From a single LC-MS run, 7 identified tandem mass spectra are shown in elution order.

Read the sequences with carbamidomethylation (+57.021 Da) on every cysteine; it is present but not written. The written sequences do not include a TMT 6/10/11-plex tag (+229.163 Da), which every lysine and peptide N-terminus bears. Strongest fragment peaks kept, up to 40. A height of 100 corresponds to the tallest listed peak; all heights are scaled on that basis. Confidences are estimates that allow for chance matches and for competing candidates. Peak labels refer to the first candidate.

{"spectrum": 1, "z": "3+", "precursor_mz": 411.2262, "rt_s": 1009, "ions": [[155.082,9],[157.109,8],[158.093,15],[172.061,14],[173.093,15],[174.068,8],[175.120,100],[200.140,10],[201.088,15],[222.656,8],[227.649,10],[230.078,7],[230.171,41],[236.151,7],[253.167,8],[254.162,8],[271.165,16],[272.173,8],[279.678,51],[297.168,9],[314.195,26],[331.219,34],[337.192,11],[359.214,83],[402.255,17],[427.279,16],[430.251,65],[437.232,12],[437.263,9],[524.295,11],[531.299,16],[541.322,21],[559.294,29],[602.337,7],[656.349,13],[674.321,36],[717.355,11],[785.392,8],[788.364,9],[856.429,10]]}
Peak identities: 175.120 (y(1)), 359.214 (b(1)), 430.251 (b(2)), 279.678 (y(4) 2+), 230.171 (tag ion), 674.321 (b(4)), 331.219 (y(2)), 559.294 (b(3)), 314.195 (y(2)-NH3), 541.322 (y(4)-NH3), 402.255 (a(2)), 427.279 (y(3)-NH3), 531.299 (a(3)), 271.165 (y(4)-NH3 2+), 173.093 (internal AE-CO), 158.093 (y(1)-NH3), 201.088 (internal AE), 656.349 (y(5)-NH3), 437.232 (y(7) 2+), 337.192 (y(5) 2+), 856.429 (y(7)-NH3), 788.364 (b(5)), 222.656 (y(3) 2+), 157.109 (y(1)-H2O), 785.392 (y(6)-NH3), 230.078 (internal DN)
Peptide call: EAEDNLRR (99%)
Calculated mass: 1230.6520 Da; Bond coverage: 7 of 7; From protein: Asparagine--tRNA ligase, cytoplasmic (Nars1, Q8BP47); Protein positions: 95-102; Organism: Mus musculus; Order not shown by the fragments: none

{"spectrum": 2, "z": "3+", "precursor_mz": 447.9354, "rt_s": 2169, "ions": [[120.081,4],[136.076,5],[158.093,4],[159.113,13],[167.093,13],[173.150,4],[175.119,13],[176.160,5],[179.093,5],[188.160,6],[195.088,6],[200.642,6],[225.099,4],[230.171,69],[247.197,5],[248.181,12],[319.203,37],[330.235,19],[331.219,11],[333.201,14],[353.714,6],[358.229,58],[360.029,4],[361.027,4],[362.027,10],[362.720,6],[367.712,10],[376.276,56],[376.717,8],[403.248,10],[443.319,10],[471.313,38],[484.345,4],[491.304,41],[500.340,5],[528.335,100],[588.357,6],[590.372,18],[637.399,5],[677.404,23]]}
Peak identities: 528.335 (b(3)), 230.171 (tag ion), 358.229 (b(1)), 376.276 (y(1)), 491.304 (y(2)), 471.313 (b(2)), 677.404 (y(4)), 330.235 (a(1)), 590.372 (y(3)), 333.201 (b(4) 2+), 167.093 (internal GH-CO), 443.319 (a(2)), 367.712 (b(5)-H2O 2+), 376.717 (b(5) 2+), 195.088 (internal GH), 500.340 (a(3)), 225.099 (internal HS)
Peptide call: QLGHSVDK (99%)
Calculated mass: 1340.7818 Da; Bond coverage: 7 of 7; From protein: Elongator complex protein 3 (Elp3, Q9CZX0); Protein positions: 157-164; Organism: Mus musculus; Order not shown by the fragments: none

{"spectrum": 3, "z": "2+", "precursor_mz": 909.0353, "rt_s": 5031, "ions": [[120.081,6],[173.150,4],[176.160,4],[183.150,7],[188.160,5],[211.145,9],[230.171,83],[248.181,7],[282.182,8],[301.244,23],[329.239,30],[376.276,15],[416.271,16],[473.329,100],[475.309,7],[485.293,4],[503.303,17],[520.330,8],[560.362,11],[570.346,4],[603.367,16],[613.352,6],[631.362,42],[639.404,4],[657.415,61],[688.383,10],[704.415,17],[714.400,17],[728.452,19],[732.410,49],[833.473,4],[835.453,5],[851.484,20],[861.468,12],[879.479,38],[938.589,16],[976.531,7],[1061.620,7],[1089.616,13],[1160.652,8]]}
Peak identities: 473.329 (y(2)), 230.171 (tag ion), 657.415 (y(4)), 732.410 (b(5)), 631.362 (b(4)), 879.479 (b(6)), 329.239 (b(1)), 301.244 (a(1)), 851.484 (a(6)), 728.452 (y(5)), 503.303 (b(3)), 714.400 (b(5)-H2O), 704.415 (a(5)), 603.367 (a(4)), 416.271 (b(2)), 938.589 (y(7)), 376.276 (y(1)), 1089.616 (b(8)), 861.468 (b(6)-H2O), 560.362 (y(3)), 211.145 (internal PL), 282.182 (internal PLA), 1160.652 (b(9)), 976.531 (b(7)), 1061.620 (a(8)), 475.309 (a(3)), 183.150 (internal PL-CO), 120.081 (immonium F), 613.352 (b(4)-H2O), 485.293 (b(3)-H2O), 639.404 (y(4)-H2O)
Peptide call: VSSQTFPLAPSPK (99%)
Calculated mass: 1816.0500 Da; Bond coverage: 12 of 12; Order not shown by the fragments: none

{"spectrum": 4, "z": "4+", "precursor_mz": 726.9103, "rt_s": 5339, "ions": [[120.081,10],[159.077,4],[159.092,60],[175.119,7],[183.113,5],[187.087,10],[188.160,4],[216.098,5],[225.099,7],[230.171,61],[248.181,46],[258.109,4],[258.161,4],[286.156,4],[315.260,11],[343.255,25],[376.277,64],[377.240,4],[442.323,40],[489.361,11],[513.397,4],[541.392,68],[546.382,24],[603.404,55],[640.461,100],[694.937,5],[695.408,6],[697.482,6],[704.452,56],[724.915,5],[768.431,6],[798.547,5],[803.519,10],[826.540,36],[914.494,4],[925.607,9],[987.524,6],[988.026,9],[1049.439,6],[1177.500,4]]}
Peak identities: 640.461 (b(4)), 541.392 (b(3)), 376.277 (y(1)), 230.171 (tag ion), 159.092 (immonium W), 704.452 (y(5)), 603.404 (y(4)), 442.323 (b(2)), 826.540 (b(5)), 343.255 (b(1)), 546.382 (y(3)), 315.260 (a(1)), 489.361 (y(2)), 803.519 (y(6)), 925.607 (b(6)), 988.026 (b(16) 2+ isotope), 225.099 (internal HS), 987.524 (b(16) 2+), 768.431 (b(12) 2+), 724.915 (b(11) 2+), 216.098 (internal TN), 798.547 (a(5)), 159.077 (internal GT), 258.109 (internal EQ), 258.161 (internal VW-CO), 286.156 (internal VW), 513.397 (a(3)), 914.494 (b(15)-NH3 2+)
Peptide call: IVVVWVGTNNHSHTAEQVTGGIK (99%)
Calculated mass: 2903.6023 Da; Bond coverage: 15 of 22; From protein: Platelet-activating factor acetylhydrolase IB subunit alpha1 (Pafah1b3, Q61205); Protein positions: 97-119; Organism: Mus musculus; Order not shown by the fragments: G7-H11, H13-E16

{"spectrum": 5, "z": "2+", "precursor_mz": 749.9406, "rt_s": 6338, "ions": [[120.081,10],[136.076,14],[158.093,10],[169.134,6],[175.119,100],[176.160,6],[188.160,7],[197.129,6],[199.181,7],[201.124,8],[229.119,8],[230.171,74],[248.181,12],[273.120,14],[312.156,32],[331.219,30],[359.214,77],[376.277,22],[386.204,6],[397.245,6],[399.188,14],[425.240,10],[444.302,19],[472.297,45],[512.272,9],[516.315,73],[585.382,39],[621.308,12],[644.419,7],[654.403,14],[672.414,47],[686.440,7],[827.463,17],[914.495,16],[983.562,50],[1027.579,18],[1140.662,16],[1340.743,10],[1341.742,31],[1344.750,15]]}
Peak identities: 175.119 (y(1)), 359.214 (b(1)), 230.171 (tag ion), 516.315 (y(4)), 983.562 (b(7)), 672.414 (b(4)), 472.297 (b(2)), 585.382 (b(3)), 312.156 (internal PVD), 331.219 (a(1)), 444.302 (a(2)), 1027.579 (y(9)), 827.463 (y(7)), 1140.662 (y(10)), 914.495 (y(8)), 399.188 (internal SPVD), 273.120 (y(2)-NH3), 654.403 (b(4)-H2O), 425.240 (internal PVDI), 158.093 (y(1)-NH3), 201.124 (internal LS), 229.119 (internal DI), 644.419 (a(4)), 397.245 (internal LSPV), 169.134 (internal PV-CO), 386.204 (y(3)-NH3), 197.129 (internal PV)
Peptide call: EILSPVDIIDR (99%)
Calculated mass: 1497.8605 Da; Bond coverage: 6 of 10; From protein: Phospholipid phosphatase 3 (Plpp3, Q99JY8); Protein positions: 295-305; Organism: Mus musculus; Order not shown by the fragments: P5-D7, I8-D10

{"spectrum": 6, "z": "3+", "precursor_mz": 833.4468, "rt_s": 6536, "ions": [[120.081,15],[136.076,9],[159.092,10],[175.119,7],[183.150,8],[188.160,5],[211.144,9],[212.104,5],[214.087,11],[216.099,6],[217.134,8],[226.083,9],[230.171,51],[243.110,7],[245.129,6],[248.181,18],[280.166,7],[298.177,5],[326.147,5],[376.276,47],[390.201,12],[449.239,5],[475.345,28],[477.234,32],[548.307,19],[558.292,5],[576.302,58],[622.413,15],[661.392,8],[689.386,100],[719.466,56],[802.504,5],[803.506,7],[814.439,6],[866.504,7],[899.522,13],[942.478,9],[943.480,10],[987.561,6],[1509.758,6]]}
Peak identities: 689.386 (b(4)), 576.302 (b(3)), 719.466 (y(4)), 230.171 (tag ion), 376.276 (y(1)), 477.234 (b(2)), 475.345 (y(2)), 548.307 (a(3)), 120.081 (immonium F), 622.413 (y(3)), 899.522 (b(6)), 390.201 (b(1)), 211.144 (internal LP), 217.134 (internal PF-CO), 183.150 (internal LP-CO), 661.392 (a(4)), 866.504 (y(5)), 243.110 (internal QN), 280.166 (internal PLS-H2O), 216.099 (internal SQ), 245.129 (internal PF), 449.239 (a(2)), 298.177 (internal PLS), 558.292 (b(3)-H2O), 802.504 (y(5)-CH4SO)
Peptide call: CSVLPLSQNQEFM[+15.9949]PFVK (99%)
Calculated mass: 2497.3115 Da; Bond coverage: 10 of 16; From protein: Glycine--tRNA ligase (Gars1, Q9CZD3); Protein positions: 606-622; Organism: Mus musculus; Order not shown by the fragments: P5-L6, S7-F12

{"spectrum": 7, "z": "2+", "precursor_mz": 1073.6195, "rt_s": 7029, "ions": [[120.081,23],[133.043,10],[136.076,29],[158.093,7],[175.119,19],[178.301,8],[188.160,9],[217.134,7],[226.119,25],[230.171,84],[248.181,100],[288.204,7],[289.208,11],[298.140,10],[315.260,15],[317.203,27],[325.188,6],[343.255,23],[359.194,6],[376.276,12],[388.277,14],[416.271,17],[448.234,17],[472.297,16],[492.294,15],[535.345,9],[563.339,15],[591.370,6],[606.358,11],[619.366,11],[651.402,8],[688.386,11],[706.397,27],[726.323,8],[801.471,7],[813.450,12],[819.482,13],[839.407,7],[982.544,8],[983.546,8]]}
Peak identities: 230.171 (tag ion), 317.203 (b(1)), 120.081 (immonium F), 175.119 (y(1)), 416.271 (b(2)), 492.294 (y(4)), 563.339 (b(3)), 388.277 (a(2)), 289.208 (a(1)), 298.140 (internal PEA), 535.345 (a(3)), 158.093 (y(1)-NH3)
Peptide call: SVFPEAIIIRPSDIFGR (90%)
Calculated mass: 2145.2149 Da; Bond coverage: 5 of 16; From protein: NADH dehydrogenase [ubiquinone] 1 alpha subcomplex subunit 9, mitochondrial (Ndufa9, Q9DC69); Protein positions: 193-209; Organism: Mus musculus; Order not shown by the fragments: P4-D13, I14-G16

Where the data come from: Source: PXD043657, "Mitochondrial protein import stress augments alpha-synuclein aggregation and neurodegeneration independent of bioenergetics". The origin of the sample is Mus musculus. Recorded for this sample: material: spinal cord, Triton X-100 insoluble fraction; extract: 0.5% Triton X-100 insoluble fraction. Protein cleavage by trypsin. Run on Orbitrap Fusion Lumos.